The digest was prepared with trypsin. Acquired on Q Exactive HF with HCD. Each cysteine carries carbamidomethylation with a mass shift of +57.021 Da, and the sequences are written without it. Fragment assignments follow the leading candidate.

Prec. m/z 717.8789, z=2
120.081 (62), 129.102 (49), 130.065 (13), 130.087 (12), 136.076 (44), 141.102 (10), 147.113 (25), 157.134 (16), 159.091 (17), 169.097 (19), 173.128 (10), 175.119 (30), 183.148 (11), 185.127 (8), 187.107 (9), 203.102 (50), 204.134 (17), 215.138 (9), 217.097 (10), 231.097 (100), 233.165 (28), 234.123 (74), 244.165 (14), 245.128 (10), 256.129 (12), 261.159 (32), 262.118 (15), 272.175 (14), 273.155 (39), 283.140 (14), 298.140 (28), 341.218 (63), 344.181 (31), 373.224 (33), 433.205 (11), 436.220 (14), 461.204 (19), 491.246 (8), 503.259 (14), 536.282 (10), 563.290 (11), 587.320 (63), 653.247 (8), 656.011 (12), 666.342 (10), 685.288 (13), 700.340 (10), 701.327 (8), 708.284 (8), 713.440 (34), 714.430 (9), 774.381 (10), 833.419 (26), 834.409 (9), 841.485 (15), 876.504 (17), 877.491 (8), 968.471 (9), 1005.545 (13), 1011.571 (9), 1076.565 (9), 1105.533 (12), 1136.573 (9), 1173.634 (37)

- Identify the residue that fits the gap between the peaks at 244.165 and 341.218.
  The residue matching the gap of 97.053 is proline (P), residue mass 97.053.

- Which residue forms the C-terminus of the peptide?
  Lysine, K.

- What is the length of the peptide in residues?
  12 residues in total.

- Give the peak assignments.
  120.08: imm F; 129.10: y1-H2O; 130.09: y1-NH3; 136.08: imm Y; 147.11: y1; 234.12: a2; 244.17: y2; 262.12: b2; 298.14: int. PAE; 341.22: y3; 373.22: int. PFK; 461.20: int. PAEY; 587.32: y10^2; 713.44: y6; 876.50: y7; 1005.55: y8; 1076.57: y9; 1173.63: y10

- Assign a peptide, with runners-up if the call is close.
  1) NFPAEYPFKPPK	99%

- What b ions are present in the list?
  b2.